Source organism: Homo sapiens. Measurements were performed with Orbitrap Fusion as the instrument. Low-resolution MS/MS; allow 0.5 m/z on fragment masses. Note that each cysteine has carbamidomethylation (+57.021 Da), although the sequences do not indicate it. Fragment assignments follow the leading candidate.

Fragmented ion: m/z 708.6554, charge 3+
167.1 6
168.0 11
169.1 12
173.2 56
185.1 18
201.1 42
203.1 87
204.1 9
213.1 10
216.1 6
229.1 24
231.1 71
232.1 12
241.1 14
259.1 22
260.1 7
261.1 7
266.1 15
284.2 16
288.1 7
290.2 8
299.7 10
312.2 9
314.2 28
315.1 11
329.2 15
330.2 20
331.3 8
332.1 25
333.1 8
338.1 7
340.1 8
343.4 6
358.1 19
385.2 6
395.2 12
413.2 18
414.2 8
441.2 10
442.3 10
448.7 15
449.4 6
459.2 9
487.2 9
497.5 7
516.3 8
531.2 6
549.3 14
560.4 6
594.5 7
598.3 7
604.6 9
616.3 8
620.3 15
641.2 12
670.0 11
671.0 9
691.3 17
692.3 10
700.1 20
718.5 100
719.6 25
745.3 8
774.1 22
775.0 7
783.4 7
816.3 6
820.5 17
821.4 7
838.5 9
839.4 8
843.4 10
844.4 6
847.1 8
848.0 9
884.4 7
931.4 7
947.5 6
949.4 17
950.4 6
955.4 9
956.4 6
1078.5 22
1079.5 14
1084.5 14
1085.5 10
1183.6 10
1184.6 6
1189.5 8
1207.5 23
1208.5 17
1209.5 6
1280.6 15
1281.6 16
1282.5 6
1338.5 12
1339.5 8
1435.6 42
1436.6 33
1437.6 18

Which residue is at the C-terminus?
That is lysine (K).

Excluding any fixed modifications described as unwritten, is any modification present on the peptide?
Yes. Modification(s): a heavy SILAC label on K15 and a heavy SILAC label on K18.

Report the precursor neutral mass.
Take the m/z, subtract 1.00728, multiply what remains by 3, and you get 2122.944 Da.

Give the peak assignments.
718.5 [y12 2+], 203.1 [a2], 231.1 [b2], 1435.6 [y12], 1436.6 [y12 isotope], 314.2 [b3-H2O], 332.1 [b3], 1207.5 [y10], 1078.5 [y9], 413.2 [y3], 1208.5 [y10 isotope], 949.4 [y8], 820.5 [y7], 691.3 [y6], 284.2 [y2], 620.3 [y5], 266.1 [y2-H2O], 1079.5 [y9 isotope], 549.3 [y4], 1338.5 [y11], 395.2 [y3-H2O], 670.0 [y11 2+], 213.1 [b2-H2O], 1189.5 [y10-H2O], 1339.5 [y11 isotope], 598.3 [y15 3+], 821.4 [y7 isotope], 931.4 [y8-H2O], 950.4 [y8 isotope], 947.5 [y16 2+]

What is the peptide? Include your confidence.
1. TETVEEPMEEEEAAK[+8.0142]EEK[+8.0142] (confidence 99%)

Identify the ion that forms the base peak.
That's y12 2+ at m/z 718.5, in other words the last 12 residues (PMEEEEAAKEEK), charge 2+.

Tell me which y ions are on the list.
y2, y3, y4, y5, y6, y7, y8, y9, y10, y11, y12, y15 and y16.